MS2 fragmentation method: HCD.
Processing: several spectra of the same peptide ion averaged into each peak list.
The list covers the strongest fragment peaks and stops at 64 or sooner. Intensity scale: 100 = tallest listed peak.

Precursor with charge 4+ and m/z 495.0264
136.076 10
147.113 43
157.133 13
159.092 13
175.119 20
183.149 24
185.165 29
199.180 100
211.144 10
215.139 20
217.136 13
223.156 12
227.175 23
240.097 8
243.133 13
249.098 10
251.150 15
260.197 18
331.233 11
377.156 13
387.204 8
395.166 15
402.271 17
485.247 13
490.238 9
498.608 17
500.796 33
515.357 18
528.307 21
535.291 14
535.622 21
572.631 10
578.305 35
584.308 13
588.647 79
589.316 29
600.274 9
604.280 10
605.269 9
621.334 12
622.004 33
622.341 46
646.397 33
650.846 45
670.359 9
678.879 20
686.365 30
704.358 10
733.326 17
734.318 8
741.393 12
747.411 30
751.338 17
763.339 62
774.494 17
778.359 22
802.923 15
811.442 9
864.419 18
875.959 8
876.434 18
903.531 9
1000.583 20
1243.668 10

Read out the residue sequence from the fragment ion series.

The precursor appears at m/z 495.0264 with charge 4+; its neutral mass is 1976.076 Da.

y ladder from the C-terminus, baseline water + proton = 19.018:
y1 147.113: +128.095 = K
y2 260.197: +113.084 = L/I
y3 331.233: +71.036 = A
y4 402.271: +71.038 = A
y5 515.357: +113.086 = L/I
y6 646.397: +131.040 = M
y7 774.494: +128.097 = K
y8 903.531: +129.037 = E
y9 1000.583: +97.052 = P
y11 1243.668: +243.085 = a gap consistent with D + Q, or E + N, or G + W
Interval from the last y ion to the full peptide (MH+): 733.42 = a gap that this step does not resolve

Start at 1.007 (a proton) and follow the b series from the N-terminus:
b2 227.175: +226.168 = possibly L/I + L/I
b? 621.334: +394.159 = a gap that this step does not resolve

Between the cleavages of b 621.334 and y 1243.668, by the precursor mass: 113.09 = L/I

So far the sequence reads <226.168><394.159>L<243.085>PEKMLAALK, with masses in place of the unread parts. Mass does not tell L from I, so L stands for either.

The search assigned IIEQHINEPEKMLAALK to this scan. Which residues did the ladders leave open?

Gap 226.168 -> II (226.168)
Gap 394.159 -> EQH (394.160)
Gap 243.085 -> NE (243.086)
Whole peptide: calculated 1976.076 Da, measured 1976.076.

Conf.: 99%
Annotation: y(1) = 147.113 | a(2) = 199.180 | IE-CO internal = 215.139 | HI-CO internal = 223.156 | b(2) = 227.175 | IE internal = 243.133 | HI internal = 251.150 | y(2) = 260.197 | y(3) = 331.233 | EQH-H2O internal = 377.156 | MLAA internal = 387.204 | EQH internal = 395.166 | y(4) = 402.271 | y(13)+++ = 498.608 | y(9)++ = 500.796 | y(5) = 515.357 | y(15)+++ = 584.308 | b(5) = 621.334 | y(16)+++ = 622.004 | y(11)++ = 622.341 | y(6) = 646.397 | PEKMLA internal = 670.359 | y(12)++ = 678.879 | y(13)++ = 747.411 | y(7) = 774.494 | y(14)-NH3++ = 802.923 | y(14)++ = 811.442 | y(15)++ = 875.959 | y(8) = 903.531 | y(9) = 1000.583 | y(11) = 1243.668